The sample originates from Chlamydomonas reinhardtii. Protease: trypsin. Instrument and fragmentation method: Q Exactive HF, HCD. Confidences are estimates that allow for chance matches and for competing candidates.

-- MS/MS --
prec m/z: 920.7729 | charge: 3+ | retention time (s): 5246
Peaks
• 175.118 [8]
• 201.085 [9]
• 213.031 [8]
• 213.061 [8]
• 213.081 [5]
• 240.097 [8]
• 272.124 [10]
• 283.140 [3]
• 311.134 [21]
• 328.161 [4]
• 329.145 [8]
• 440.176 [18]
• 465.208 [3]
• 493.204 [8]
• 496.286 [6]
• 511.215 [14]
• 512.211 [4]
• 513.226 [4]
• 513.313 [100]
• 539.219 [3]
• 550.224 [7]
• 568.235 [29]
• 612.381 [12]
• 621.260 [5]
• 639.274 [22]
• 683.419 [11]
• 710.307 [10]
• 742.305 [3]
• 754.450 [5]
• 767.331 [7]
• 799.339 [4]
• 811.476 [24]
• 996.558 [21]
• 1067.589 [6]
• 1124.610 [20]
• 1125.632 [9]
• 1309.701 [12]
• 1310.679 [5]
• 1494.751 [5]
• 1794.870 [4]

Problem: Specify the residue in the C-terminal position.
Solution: R (arginine).

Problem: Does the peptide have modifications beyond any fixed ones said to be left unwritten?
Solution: Yes, modified as follows: cyclisation to pyroglutamate on the N-terminus.

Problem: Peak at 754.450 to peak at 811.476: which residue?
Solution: The observed gap, 57.026, agrees with the residue mass of glycine (G), 57.021.

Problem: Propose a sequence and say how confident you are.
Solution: (-17.03)-QQAEAGAAGAGAGGGEGQGQGAGQGAAVPQLR (prob. 99%)

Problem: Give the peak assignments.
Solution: 175.118 = y1, 513.313 = y4, 612.381 = y5, 683.419 = y6, 754.450 = y7, 811.476 = y8, 996.558 = y10, 1067.589 = y11, 1124.610 = y12, 1309.701 = y14, 1794.870 = y20, 240.097 = b2, 311.134 = b3, 440.176 = b4, 511.215 = b5, 568.235 = b6, 639.274 = b7, 710.307 = b8, 767.331 = b9, 496.286 = y4-NH3, 493.204 = b5-H2O, 550.224 = b6-H2O, 621.260 = b7-H2O, 283.140 = a3, 201.085 = int. AE, 272.124 = int. AEA, 328.161 = int. QGAA, 329.145 = int. QAE

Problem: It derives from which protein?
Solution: Methyltransferase type 11 domain-containing protein (CHLRE_03g156400v5, A0A2K3DW21), residues 335 to 366.

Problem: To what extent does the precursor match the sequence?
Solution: With a calculated m/z of 920.7730, the error comes to -0.1 ppm.

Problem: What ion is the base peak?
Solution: Assignment for m/z 513.313: y4, i.e. the last 4 residues (PQLR), charge 1+.